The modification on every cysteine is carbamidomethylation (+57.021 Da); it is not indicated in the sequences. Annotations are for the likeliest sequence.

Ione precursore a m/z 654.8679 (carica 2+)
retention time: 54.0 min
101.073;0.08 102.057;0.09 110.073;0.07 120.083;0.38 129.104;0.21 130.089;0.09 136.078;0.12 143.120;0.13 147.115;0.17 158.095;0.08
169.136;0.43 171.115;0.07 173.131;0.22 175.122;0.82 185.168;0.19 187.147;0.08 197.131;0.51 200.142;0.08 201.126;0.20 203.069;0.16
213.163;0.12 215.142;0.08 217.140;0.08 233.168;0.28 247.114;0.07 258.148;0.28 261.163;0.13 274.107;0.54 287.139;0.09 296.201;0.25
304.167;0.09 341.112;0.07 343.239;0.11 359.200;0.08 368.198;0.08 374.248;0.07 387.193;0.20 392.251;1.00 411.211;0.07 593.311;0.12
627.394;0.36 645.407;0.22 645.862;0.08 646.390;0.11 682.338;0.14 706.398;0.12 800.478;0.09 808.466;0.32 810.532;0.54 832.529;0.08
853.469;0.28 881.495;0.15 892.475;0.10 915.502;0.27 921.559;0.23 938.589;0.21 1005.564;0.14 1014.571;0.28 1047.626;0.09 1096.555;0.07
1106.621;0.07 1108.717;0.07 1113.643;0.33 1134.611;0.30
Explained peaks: 175.12 [y1 +R]; 304.17 [y2 +E]; 627.39 [y5 +PLI]; 392.25 [y6++ +R]; 411.21 [b3 +[-17.0265]-QWL]; 682.34 [b5 +DR]; 892.48 [b7 +PL]; 1005.56 [b8 +I]; 1134.61 [b9 +E]; 158.10 [y1-NH3]; 287.14 [y2-NH3]; 881.50 [y7-NH3]; 1106.62 [a9]; 645.86 [precursor-H2O++]; 101.07 [immonium Q]; 102.06 [immonium E]
Potential peptides:
- [-17.0265]-QWLDRPLIER - near certain
Elemental formula: C60H93N17O16 | Calculated mass: 1307.6986 Da | Mass error: +17.3 ppm | Matched intensity: 29% | Backbone bonds with an ion: 6 of 9 | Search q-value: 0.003 | Protein match: DNA mismatch repair protein MutS (mutS, A0A1D2LYB1) | Residues the ladder does not order: Q1-L3, P6-L7
Looks chimeric with: SDALLYGTLNIK, charge 2, m/z 654.37; its peaks: 147.12 [y1]; 203.07 [b2]; 274.11 [b3]; 374.25 [y3]; 387.19 [b4]; 645.41 [y6]; 808.47 [y7]; 921.56 [y8]

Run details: Conditions of this sample: material: bacterial cells; medium: meat simulation medium; time: exponential growth phase. Enzymatic digestion was performed using trypsin. Tandem mass spectra were obtained on Q Exactive HF-X by means of HCD fragmentation.